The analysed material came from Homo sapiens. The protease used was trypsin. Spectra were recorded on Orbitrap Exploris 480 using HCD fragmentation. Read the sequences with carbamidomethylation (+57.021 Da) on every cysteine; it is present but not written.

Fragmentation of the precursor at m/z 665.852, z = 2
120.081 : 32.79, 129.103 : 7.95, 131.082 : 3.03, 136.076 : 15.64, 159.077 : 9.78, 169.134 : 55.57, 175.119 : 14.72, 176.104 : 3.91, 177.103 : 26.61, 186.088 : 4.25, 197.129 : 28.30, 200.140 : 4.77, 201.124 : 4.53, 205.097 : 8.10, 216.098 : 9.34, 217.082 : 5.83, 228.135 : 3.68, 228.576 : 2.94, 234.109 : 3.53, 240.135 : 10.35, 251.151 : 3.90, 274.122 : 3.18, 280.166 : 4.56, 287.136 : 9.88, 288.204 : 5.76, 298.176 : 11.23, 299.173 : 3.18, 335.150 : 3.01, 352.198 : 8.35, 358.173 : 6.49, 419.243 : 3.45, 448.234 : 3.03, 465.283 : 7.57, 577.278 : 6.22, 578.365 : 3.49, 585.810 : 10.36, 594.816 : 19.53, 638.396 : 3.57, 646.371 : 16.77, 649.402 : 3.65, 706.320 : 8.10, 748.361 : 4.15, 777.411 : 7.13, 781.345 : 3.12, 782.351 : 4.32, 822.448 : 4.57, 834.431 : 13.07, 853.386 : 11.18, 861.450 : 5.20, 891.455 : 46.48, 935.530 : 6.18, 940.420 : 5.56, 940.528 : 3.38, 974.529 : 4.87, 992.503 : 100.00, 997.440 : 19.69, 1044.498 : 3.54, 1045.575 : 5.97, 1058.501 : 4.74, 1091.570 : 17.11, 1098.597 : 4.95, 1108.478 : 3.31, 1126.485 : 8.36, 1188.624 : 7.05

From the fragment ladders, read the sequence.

The precursor's neutral mass is 1329.689 Da, given m/z 665.852 and charge 2+.

Start at 19.018 (water plus a proton) and follow the y series from the C-terminus:
y1 175.119: +156.101 = R
y3 419.243: +244.124 = maybe F + P, or L/I + M; order not shown
y(n) 646.371: +227.128 = maybe A + R, or L/I + N, or Q + V; order not shown
y(n) 777.411: +131.040 = M
y(n) 834.431: +57.020 = G
y(n) 891.455: +57.024 = G
y(n) 992.503: +101.048 = T
y(n) 1091.570: +99.067 = V
y(n) 1188.624: +97.054 = P
Intact peptide (MH+) less the final y ion: 142.07 = a gap consistent with A + A

Partial sequence: [142.07 Da]PVTGGM[227.128 Da][244.124 Da]R.

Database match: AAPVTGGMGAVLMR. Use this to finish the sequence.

142.07 Da is AA, whose residues add up to 142.074.
227.128 Da is GAV, whose residues add up to 227.127.
244.124 Da is LM, whose residues add up to 244.125.
Peptide mass: 1329.690 Da (calculated).

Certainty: confident, 99%
Identified fragments:
ion	m/z
y10+	992.503
y9+	891.455
y12++	594.816
y11+	1091.570
y6+	646.371
y1+	175.119
y8+	834.431
int(PVT)	298.176
y12-H2O++	585.810
b3+	240.135
int(TGG)	216.098
y7+	777.411
y12+	1188.624
int(PVT-H2O)	280.166
int(GAV)	228.135
y3+	419.243